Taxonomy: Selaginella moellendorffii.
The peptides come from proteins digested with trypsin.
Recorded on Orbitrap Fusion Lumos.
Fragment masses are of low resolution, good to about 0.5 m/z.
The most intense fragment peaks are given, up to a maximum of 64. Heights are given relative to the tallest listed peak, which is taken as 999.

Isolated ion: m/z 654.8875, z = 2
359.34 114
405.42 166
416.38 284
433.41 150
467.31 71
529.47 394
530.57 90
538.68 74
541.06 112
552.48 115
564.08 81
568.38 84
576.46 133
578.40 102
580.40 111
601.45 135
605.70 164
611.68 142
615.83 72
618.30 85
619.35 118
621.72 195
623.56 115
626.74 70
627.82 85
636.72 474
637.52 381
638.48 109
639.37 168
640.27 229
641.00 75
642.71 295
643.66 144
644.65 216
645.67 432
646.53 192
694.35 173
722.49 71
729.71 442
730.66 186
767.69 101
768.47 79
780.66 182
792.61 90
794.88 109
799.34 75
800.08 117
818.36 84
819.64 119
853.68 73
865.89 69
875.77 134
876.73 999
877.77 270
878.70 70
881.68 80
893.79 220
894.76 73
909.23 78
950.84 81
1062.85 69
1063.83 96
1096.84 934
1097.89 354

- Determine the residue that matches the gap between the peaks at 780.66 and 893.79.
  Gap 113.13: leucine or isoleucine (L/I), residue mass 113.08.

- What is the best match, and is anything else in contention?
  VLGYFSIIGLAR (confidence 0.99)

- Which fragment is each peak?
  y3+ 359.34
y4+ 416.38
y5+ 529.47
y6+ 642.71
y7+ 729.71
y8+ 876.73
y10+ 1096.84
y11++ 605.70
b4+ 433.41
b5+ 580.40
b7+ 780.66
b8+ 893.79
b9+ 950.84
b10+ 1063.83
b8-H2O+ 875.77
a4+ 405.42
a5+ 552.48
prec-H2O++ 645.67
y5+ iso1 530.57
y6+ iso1 643.66
y7+ iso1 730.66
y8+ iso1 877.77
b8+ iso1 894.76
y10+ iso1 1097.89